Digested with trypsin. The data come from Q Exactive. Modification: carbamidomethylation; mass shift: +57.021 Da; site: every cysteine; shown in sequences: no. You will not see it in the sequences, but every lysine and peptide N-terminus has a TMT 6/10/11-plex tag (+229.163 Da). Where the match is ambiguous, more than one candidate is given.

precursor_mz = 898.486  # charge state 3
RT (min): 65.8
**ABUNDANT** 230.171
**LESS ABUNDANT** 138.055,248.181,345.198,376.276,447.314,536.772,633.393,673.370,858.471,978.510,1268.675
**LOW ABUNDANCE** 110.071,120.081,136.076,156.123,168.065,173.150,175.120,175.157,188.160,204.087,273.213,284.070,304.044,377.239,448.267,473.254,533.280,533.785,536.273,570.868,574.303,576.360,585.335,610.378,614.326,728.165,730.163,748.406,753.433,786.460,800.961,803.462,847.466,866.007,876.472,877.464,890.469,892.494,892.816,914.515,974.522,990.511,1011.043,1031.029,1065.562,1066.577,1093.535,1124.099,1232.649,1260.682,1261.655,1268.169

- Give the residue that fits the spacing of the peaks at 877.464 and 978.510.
  The distance between the peaks is 101.046, which fits the residue mass of threonine (T), 101.048.

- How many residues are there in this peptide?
  Residues: 18.

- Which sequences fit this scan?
  DQTVLQNTGGKN[Deamidated]TEDWAK (secure)

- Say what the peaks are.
  tag ion = 230.171 | b1 = 345.198 | y1 = 376.276 | y2 = 447.314 | b2 = 473.254 | b3 = 574.303 | y3 = 633.393 | b4 = 673.370 | b5 = 786.460 | b11^2 = 800.961 | b12^2 = 858.471 | y5 = 877.464 | y12^2 = 890.469 | p-17^3 = 892.816 | b6 = 914.515 | y6 = 978.510 | y14^2 = 1011.043 | b15^2 = 1031.029 | y7 = 1093.535

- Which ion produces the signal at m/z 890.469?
  The m/z 890.469 peak is y12^2, meaning the last 12 residues (NTGGKNTEDWAK), charge 2+.